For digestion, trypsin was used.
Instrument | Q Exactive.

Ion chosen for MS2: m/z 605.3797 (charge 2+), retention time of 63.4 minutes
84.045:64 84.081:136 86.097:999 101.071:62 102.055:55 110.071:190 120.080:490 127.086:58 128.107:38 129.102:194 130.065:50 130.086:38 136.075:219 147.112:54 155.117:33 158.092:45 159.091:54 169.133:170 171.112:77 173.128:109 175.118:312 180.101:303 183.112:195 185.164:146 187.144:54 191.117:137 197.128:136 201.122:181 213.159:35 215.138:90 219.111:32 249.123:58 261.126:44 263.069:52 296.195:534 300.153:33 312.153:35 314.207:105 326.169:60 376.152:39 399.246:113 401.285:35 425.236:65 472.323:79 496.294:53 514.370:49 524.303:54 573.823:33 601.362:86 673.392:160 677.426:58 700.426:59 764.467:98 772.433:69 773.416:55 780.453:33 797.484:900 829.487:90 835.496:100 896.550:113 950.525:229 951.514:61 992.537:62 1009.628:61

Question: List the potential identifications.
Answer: VTIVPVEVVVR, near certain

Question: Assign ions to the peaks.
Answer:
175.12,y1 +R
472.32,y4 +VVV
601.36,y5 +E
700.43,y6 +V
797.48,y7 +P
399.25,y7++
896.55,y8 +V
1009.63,y9 +I
201.12,b2 +VT
314.21,b3 +I
158.09,y1-NH3
780.45,y7-NH3
183.11,b2-H2O
296.20,b3-H2O
173.13,a2
169.13,internal-VP-CO
185.16,internal-IV-CO
187.14,internal-TI-CO
197.13,internal-VP
213.16,internal-IV
215.14,internal-TI
326.17,internal-PVE
425.24,internal-VPVE
524.30,internal-PVEVV
84.05,imm(E-H2O)
86.10,imm(L/I)
102.06,imm(E)

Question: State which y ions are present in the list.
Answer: y1, y4, y5, y6, y7, y8 and y9.

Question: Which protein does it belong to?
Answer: Phosphoribosylaminoimidazole-succinocarboxamide synthase (purC, A0A0K2G9W0), residues 85 to 95.